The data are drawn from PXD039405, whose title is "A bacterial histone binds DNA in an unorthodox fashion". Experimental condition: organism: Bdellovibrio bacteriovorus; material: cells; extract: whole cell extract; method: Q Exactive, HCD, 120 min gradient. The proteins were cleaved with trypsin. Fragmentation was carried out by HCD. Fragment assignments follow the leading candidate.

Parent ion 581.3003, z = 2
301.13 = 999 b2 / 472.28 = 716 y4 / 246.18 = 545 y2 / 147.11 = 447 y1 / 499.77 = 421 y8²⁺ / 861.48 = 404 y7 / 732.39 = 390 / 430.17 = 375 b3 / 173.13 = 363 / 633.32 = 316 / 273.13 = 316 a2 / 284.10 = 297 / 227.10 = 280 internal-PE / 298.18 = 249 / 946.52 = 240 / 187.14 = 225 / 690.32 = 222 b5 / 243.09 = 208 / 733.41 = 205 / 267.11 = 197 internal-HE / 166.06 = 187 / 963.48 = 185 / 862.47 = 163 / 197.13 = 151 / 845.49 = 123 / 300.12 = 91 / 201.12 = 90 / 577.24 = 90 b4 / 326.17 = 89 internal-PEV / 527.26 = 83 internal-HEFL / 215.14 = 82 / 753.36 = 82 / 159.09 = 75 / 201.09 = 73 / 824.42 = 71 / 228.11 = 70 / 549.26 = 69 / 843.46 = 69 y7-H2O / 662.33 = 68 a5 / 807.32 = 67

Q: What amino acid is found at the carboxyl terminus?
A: Lysine, written K.

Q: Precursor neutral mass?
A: 1160.586 Da [(m/z − 1.00728) × 2].

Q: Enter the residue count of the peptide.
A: Peptide length = 9 residues.

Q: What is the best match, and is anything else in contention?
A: YHEFLPEVK (very strong, 99%)